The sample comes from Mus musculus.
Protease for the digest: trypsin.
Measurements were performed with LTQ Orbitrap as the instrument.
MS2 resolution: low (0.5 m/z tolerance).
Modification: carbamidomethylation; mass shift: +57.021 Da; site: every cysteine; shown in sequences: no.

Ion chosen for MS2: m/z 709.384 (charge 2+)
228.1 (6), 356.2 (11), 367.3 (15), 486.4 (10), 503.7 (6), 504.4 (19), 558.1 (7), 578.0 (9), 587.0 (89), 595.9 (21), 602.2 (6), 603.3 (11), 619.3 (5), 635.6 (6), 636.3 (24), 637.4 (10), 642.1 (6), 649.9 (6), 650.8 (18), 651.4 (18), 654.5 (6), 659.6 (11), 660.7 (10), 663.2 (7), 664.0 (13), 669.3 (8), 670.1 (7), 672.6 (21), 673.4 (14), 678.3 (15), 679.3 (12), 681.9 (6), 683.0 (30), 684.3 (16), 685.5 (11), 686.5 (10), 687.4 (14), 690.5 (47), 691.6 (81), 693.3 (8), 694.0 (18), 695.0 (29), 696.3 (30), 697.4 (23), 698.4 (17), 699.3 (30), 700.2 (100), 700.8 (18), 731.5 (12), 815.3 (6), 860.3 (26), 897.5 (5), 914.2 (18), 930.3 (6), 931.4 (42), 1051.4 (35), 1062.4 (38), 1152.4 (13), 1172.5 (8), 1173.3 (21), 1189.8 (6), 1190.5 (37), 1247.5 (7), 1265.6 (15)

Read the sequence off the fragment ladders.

With a charge of 2+, the precursor at m/z 709.384 amounts to 1416.753 Da as a neutral molecule.

y ions: C-terminus first, starting mass water plus a proton (19.018):
y ion 603.3: +584.3 = a gap that this step does not resolve
y ion 860.3: +257.0 = a gap that may be A + W, or C(+57.02) + P, or E + K/Q, or R + T (this step gives no order)
y ion 931.4: +71.1 = A
y ion 1062.4: +131.0 = M
y ion 1190.5: +128.1 = K/Q
From the final y ion to the whole peptide (MH+): 227.3 = a gap that may be A + R, or K/Q + V, or L/I + N (this step gives no order)

b ladder, read from the N-terminal end, beginning with a proton (1.007):
b2 228.1: +227.1 = a gap that may be A + R, or K/Q + V, or L/I + N (this step gives no order)
b ion 558.1: +330.0 = a gap that this step does not resolve
b ion 815.3: +257.2 = a gap that may be A + W, or C(+57.02) + P, or E + K/Q, or R + T (this step gives no order)
b ion 914.2: +98.9 = V
b ion 1051.4: +137.2 = H
b ion 1152.4: +101.0 = T
b ion 1265.6: +113.2 = L/I
Step from the last b ion to MH+ less water: 134.2 = a gap that this step does not resolve

Sequence with mass gaps: [gap 227.1](K/Q)MA[gap 257.2]VHTL[gap 134.2]. L stands for leucine or isoleucine, which have the same mass.

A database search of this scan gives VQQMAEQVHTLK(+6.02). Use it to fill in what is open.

VQ accounts for the 227.1 gap (calc. 227.127).
EQ accounts for the 257.2 gap (calc. 257.101).
K(+6.02) accounts for the 134.2 gap (calc. 134.115).
Whole peptide: calculated 1416.749 Da, measured 1416.753.

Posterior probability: 99%
Explained peaks:
mz,ion
603.3,y5+
860.3,y7+
931.4,y8+
1062.4,y9+
1190.5,y10+
595.9,y10++
228.1,b2+
558.1,b5+
815.3,b7+
914.2,b8+
1051.4,b9+
1152.4,b10+
1265.6,b11+
1172.5,y10-H2O+
669.3,b6-H2O+
1247.5,b11-H2O+
700.2,p-H2O++